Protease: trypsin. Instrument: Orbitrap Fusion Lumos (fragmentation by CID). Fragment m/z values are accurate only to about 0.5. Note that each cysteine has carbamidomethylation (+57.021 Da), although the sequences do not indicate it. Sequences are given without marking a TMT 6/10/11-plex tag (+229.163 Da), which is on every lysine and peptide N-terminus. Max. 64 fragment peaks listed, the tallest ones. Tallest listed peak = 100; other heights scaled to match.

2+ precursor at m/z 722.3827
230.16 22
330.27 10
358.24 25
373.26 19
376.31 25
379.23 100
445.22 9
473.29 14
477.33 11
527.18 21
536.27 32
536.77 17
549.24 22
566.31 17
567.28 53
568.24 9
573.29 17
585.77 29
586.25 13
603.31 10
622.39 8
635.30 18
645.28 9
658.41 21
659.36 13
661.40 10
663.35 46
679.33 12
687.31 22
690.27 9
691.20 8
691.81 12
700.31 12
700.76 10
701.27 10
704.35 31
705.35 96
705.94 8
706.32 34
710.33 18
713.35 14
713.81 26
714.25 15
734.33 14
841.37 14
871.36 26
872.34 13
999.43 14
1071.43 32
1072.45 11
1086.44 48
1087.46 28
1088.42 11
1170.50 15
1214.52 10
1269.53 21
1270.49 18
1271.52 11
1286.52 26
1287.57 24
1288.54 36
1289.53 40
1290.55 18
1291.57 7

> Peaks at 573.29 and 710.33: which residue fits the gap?
Gap 137.04: histidine (H), residue mass 137.06.

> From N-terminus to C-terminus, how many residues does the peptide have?
The peptide is 10 residues long.

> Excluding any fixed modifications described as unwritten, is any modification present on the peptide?
Negative.

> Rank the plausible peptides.
QSQHMTEVVR (firm, 99%)

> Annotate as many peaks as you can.
330.27 a(1) | 358.24 b(1) | 373.26 y(3) | 445.22 b(2) | 536.27 b(7)^2+ | 573.29 b(3) | 585.77 b(8)^2+ | 586.25 y(5)-NH3 | 603.31 y(5) | 635.30 b(9)^2+ | 710.33 b(4) | 713.35 parent-H2O^2+ | 734.33 y(6) | 841.37 b(5) | 871.36 y(7) | 872.34 y(7) isotope | 999.43 y(8) | 1071.43 b(7) | 1072.45 b(7) isotope | 1086.44 y(9) | 1087.46 y(9) isotope | 1170.50 b(8) | 1269.53 b(9) | 1270.49 b(9) isotope

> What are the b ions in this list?
b1, b2, b3, b4, b5, b7, b8 and b9.

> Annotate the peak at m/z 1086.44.
Assignment for m/z 1086.44: y(9), i.e. the last 9 residues (SQHMTEVVR), charge 1+.

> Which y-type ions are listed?
y3, y5, y6, y7, y8 and y9.

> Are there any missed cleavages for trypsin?
Count: 0.